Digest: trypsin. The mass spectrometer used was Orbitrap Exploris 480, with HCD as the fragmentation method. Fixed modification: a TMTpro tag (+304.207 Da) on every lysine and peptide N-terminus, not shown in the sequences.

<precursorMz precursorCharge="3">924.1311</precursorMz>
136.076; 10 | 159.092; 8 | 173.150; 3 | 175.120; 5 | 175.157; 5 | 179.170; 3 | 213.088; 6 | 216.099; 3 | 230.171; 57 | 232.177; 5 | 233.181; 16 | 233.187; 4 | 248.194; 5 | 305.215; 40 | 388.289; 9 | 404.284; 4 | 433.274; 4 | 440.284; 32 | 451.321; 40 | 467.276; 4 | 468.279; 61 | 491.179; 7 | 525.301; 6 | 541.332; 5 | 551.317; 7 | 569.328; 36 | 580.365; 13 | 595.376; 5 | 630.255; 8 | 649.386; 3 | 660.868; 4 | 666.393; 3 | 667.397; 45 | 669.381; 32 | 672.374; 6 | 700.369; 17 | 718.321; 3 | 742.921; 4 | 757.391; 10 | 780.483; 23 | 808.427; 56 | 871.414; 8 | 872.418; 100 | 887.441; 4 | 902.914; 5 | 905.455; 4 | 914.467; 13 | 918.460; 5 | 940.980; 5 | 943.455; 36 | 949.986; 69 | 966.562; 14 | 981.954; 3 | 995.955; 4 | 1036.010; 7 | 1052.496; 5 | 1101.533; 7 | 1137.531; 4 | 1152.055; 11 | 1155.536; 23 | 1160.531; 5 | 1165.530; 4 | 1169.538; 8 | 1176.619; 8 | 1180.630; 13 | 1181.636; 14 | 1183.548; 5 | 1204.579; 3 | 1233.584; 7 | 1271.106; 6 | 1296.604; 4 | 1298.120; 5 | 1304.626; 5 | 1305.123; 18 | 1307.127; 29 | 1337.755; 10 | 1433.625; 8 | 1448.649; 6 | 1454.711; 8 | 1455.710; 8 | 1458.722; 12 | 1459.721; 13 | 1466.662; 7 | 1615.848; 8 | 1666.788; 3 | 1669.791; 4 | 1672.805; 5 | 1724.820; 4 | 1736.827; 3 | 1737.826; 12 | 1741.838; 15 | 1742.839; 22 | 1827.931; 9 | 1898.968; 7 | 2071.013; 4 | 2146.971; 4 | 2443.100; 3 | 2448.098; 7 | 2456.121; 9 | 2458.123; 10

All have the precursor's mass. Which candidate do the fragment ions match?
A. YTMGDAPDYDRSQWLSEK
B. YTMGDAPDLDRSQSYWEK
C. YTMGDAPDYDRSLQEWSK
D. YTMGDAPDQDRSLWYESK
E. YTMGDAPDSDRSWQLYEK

Candidate A: YTMGDAPDYDRSQWLSEK.

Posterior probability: 99%
Identified fragments: 136.076 -> immonium Y, 159.092 -> immonium W, 213.088 -> internal PD, 216.099 -> internal SQ, 305.215 -> tag ion, 440.284 -> a1, 451.321 -> y1, 468.279 -> b1, 491.179 -> internal PDYD, 541.332 -> a2, 551.317 -> b2-H2O, 569.328 -> b2, 580.365 -> y2, 649.386 -> y3-H2O, 660.868 -> y8-NH3^2+, 667.397 -> y3, 669.381 -> y8^2+, 672.374 -> a3, 700.369 -> b3, 757.391 -> b4, 780.483 -> y4, 808.427 -> y10^2+, 872.418 -> b5, 902.914 -> b13^2+, 905.455 -> y12-H2O^2+, 914.467 -> y12^2+, 918.460 -> prec-NH3^3+, 940.980 -> y13-H2O^2+, 943.455 -> b6, 949.986 -> y13^2+, 966.562 -> y5, 995.955 -> b14^2+, 1036.010 -> y15^2+, 1052.496 -> b15^2+, 1101.533 -> y16^2+, 1137.531 -> b8-H2O, 1152.055 -> y17^2+, 1155.536 -> b8, 1160.531 -> b17^2+, 1337.755 -> y8, 1433.625 -> b10, 1615.848 -> y10, 1827.931 -> y12, 1898.968 -> y13, 2071.013 -> y15